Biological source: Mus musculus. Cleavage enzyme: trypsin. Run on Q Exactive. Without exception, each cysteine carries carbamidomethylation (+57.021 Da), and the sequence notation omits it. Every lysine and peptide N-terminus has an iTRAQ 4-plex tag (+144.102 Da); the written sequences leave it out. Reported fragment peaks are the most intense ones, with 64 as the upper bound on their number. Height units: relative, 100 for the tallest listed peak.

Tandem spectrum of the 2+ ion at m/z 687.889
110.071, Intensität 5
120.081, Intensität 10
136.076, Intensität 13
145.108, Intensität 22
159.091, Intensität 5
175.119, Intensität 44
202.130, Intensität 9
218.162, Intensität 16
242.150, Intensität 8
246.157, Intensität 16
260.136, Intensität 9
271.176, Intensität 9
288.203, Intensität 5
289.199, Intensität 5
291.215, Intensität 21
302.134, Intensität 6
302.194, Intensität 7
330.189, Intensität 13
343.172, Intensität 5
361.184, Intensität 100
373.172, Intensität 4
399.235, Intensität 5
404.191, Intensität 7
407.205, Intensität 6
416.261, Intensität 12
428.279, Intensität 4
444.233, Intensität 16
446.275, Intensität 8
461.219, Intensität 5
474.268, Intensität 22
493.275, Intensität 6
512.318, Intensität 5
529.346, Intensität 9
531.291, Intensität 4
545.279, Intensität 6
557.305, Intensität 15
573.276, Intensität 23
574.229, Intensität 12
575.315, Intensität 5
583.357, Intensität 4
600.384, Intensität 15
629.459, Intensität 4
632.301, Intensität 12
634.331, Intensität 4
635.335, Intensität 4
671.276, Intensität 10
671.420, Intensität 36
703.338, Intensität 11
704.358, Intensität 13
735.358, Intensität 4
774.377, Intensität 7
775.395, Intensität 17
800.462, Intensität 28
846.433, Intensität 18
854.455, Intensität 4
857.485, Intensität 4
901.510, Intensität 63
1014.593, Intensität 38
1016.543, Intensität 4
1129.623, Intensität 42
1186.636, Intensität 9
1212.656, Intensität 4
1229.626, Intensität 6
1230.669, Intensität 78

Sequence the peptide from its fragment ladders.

For precursor m/z 687.889 and charge 2+: neutral mass 1373.763 Da.

y ladder from the C-terminus, baseline water + proton = 19.018:
y1 175.119: +156.101 = R
y2 288.203: +113.084 = L/I
y 416.261: +128.058 = a gap that fits Q, or A + G (order open)
y 529.346: +113.085 = L/I
y 600.384: +71.038 = A
y 671.420: +71.036 = A
y 800.462: +129.042 = E
y 901.510: +101.048 = T
y 1014.593: +113.083 = L/I
y 1129.623: +115.030 = D
Beyond the last y ion, up to the whole peptide (MH+): 245.15 = T with the terminal +144.10

Here is the b series, read from the N-terminus and starting from a proton (1.007):
b1 246.157: +245.150 = T with the terminal +144.10
b2 361.184: +115.027 = D
b3 474.268: +113.084 = L/I
b4 575.315: +101.047 = T
b5 704.358: +129.043 = E
b6 775.395: +71.037 = A
b7 846.433: +71.038 = A
b9 1016.543: +170.110 = a gap that fits A + V, or G + L/I (order open)
The gap from the last b ion to the whole peptide (MH+, less water) is 340.22, which corresponds to a gap that this step does not resolve

Between the cleavages of b 1016.543 and y 416.261, by the precursor mass: 57.03 = G
Between the cleavages of b 1016.543 and y 288.203, by the precursor mass: 71.03 = A

The spectrum matches TDITEAALGALR, whose calculated mass is 1373.764 Da. The steps do not tell L from I, so the letters chosen there are not shown by the ladders.

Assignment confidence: confident, 99%
Identified fragments: 145.108 = cleaved tag; 175.119 = y1; 218.162 = a1; 242.150 = int. ALG; 246.157 = b1; 271.176 = y2-NH3; 288.203 = y2; 302.134 = int. TEA; 343.172 = b2-H2O; 361.184 = b2; 373.172 = int. TEAA; 399.235 = y4-NH3; 416.261 = y4; 446.275 = a3; 474.268 = b3; 512.318 = y5-NH3; 529.346 = y5; 557.305 = b4-H2O; 575.315 = b4; 583.357 = y6-NH3; 600.384 = y6; 671.420 = y7; 704.358 = b5; 775.395 = b6; 800.462 = y8; 846.433 = b7; 901.510 = y9; 1014.593 = y10; 1016.543 = b9; 1129.623 = y11